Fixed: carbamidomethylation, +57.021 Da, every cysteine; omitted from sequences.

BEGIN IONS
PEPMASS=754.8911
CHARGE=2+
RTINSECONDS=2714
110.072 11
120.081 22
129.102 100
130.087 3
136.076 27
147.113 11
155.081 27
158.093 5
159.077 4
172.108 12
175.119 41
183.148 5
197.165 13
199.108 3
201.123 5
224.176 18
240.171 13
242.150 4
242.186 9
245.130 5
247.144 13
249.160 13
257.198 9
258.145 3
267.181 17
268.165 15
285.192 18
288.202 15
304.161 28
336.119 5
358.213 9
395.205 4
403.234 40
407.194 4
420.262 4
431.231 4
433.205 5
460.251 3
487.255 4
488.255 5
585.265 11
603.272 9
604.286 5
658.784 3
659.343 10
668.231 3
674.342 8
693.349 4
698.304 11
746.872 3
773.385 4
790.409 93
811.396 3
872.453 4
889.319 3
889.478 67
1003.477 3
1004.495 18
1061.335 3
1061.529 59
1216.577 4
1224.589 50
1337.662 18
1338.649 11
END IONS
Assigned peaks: 120.081 (immonium F), 136.076 (immonium Y), 158.093 (y1-17), 172.108 (b1), 175.119 (y1), 245.130 (int PF), 257.198 (a2), 267.181 (b2-18), 268.165 (b2-17), 285.192 (b2), 304.161 (y2), 336.119 (int YGD), 358.213 (int PFI), 420.262 (a3), 431.231 (b3-17), 433.205 (y3), 487.255 (int PFIE), 488.255 (b4-17), 603.272 (b5-17), 604.286 (y10-17(2+)), 693.349 (y5), 773.385 (y6-17), 790.409 (y6), 872.453 (y7-17), 889.478 (y7), 1004.495 (y8), 1061.529 (y9), 1224.589 (y10), 1337.662 (y11)
Possible sequences:
#1 (+43.01)-KLYGDVPFIEER 0.99
Molecular formula: C69H105N17O21
Theoretical neutral mass: 1507.7671 Da
Bond coverage: 10 of 11

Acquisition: The specimen is from Homo sapiens. The sample: material: lung tissue; clinical group: lung squamous cell carcinoma tumor; method: label-free LC-MS/MS, Q Exactive, basic reversed-phase fractionation; fraction: bRPLC fraction 03. Proteins were digested with trypsin. Peptides were fragmented with HCD.